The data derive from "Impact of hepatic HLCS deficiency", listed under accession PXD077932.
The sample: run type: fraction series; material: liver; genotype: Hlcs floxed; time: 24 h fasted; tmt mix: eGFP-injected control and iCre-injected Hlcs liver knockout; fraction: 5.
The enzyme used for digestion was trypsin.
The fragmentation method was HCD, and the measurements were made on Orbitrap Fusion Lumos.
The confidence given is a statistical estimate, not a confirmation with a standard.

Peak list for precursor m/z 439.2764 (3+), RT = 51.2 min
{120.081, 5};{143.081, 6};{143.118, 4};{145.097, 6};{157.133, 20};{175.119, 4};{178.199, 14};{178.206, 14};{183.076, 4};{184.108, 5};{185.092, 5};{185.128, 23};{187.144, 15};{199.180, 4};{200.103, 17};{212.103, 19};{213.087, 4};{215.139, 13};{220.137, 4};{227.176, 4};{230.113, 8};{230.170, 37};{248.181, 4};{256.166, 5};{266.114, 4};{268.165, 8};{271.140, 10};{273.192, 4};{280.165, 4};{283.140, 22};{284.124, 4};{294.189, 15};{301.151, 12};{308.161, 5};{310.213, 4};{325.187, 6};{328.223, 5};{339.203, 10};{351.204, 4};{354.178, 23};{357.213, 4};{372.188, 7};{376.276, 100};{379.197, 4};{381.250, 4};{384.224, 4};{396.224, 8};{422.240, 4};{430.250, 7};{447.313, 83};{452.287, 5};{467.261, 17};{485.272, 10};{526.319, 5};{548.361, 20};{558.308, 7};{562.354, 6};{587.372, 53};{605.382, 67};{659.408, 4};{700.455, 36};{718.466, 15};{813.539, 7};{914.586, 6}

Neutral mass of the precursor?
It is 1314.807 Da, since (m/z − 1.00728) × 3 gives that value.

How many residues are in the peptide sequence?
Residue count: 11.

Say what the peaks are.
ion	m/z
y1+ +K(tmt)	376.276
y2+ +A	447.313
y3+ +T	548.361
y4+ +G	605.382
y5+ +L	718.466
b2+ +IA	185.128
b3+ +A	256.166
b4+ +Q	384.224
b5+ +T	485.272
y4-H2O+	587.372
y4-H2O++	294.189
y5-H2O+	700.455
y6-H2O+	813.539
y7-H2O+	914.586
b5-H2O+	467.261
a2+	157.133
AA internal	143.081
TL-CO internal	187.144
LL-CO internal	199.180
AQ internal	200.103
QT-H2O internal	212.103
TL internal	215.139
LL internal	227.176
QT internal	230.113
AAQ internal	271.140
AQT-H2O internal	283.140
AQT internal	301.151
TLL-H2O internal	310.213
TLL internal	328.223
AAQT internal	372.188
cleaved tag	230.170

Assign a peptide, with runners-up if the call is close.
IAAQTLLGTAK(tmt)
Estimated confidence: 99%

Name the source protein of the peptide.
Pyrroline-5-carboxylate reductase 3 (Pycr3, Q9DCC4), residues 208 to 218.

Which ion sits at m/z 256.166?
m/z 256.166: b3+, the first 3 residues (IAA), charge 1+.

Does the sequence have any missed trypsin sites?
None present.

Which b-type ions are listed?
b2, b3, b4 and b5.